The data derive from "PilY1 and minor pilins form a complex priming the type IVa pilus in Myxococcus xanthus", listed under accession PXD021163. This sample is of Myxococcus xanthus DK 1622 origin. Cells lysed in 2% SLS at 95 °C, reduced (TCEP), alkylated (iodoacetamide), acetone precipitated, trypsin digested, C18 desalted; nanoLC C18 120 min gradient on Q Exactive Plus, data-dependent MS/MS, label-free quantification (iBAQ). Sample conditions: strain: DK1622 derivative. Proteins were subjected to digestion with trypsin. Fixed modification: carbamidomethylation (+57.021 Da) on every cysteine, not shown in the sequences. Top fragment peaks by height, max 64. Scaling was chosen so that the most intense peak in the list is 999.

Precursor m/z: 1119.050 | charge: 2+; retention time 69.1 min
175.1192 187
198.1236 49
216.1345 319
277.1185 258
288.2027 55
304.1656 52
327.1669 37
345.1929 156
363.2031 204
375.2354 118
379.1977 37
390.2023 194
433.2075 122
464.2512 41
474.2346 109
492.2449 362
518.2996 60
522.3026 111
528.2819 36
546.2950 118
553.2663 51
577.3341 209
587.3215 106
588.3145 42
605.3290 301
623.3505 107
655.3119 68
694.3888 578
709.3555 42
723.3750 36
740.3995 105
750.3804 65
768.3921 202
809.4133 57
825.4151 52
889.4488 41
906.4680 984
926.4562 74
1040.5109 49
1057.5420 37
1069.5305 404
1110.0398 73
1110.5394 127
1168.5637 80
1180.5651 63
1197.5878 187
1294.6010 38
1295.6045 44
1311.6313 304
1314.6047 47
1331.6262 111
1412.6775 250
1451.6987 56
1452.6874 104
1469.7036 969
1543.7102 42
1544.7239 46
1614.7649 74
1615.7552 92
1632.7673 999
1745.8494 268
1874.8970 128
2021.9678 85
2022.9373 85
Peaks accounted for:
- y_1+ +R, 175.1192
- y_2+ +L, 288.2027
- y_3+ +S, 375.2354
- y_4+ +F, 522.3026
- y_5+ +T, 623.3505
- y_6+ +A, 694.3888
- y_7+ +D, 809.4133
- y_8+ +P, 906.4680
- y_9+ +Y, 1069.5305
- y_10+ +Q, 1197.5878
- y_11+ +N, 1311.6313
- y_12+ +T, 1412.6775
- y_13+ +G, 1469.7036
- y_14+ +Y, 1632.7673
- y_15+ +I, 1745.8494
- y_16+ +E, 1874.8970
- y_17+ +F, 2021.9678
- b_2+ +SK, 216.1345
- b_3+ +F, 363.2031
- b_4+ +E, 492.2449
- b_5+ +I, 605.3290
- b_6+ +Y, 768.3921
- b_7+ +G, 825.4151
- b_8+ +T, 926.4562
- b_9+ +N, 1040.5109
- b_10+ +Q, 1168.5637
- b_11+ +Y, 1331.6262
- b_13+ +PD, 1543.7102
- y_8-NH3+, 889.4488
- y_10-NH3+, 1180.5651
- y_11-NH3+, 1294.6010
- y_13-H2O+, 1451.6987
- y_13-NH3+, 1452.6874
- b_2-H2O+, 198.1236
- b_3-H2O+, 345.1929
- b_4-H2O+, 474.2346
- b_5-H2O+, 587.3215
- b_6-H2O+, 750.3804
- b_11-NH3+, 1314.6047
- a_4+, 464.2512
- a_5+, 577.3341
- a_6+, 740.3995
- precursor-H2O++, 1110.0398
- precursor-NH3++, 1110.5394
- internal FE, 277.1185
- internal FEI, 390.2023
- internal KFEI, 518.2996
- internal FEIY, 553.2663
- y_11-NH3+ isotope, 1295.6045
- b_13+ isotope, 1544.7239
Peptide call: SKFEIYGTNQYPDATFSLR
Confidence in the match: confident
Modifications: none; Chemical formula: C102H149N25O32; Explained intensity: 92%; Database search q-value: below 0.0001; Protein: Dipeptidyl-peptidase (MXAN_3774, Q1D5W7); Organism: Myxococcus xanthus; Measured neutral mass: 2236.085 Da; Residues the ladder does not order: S1-K2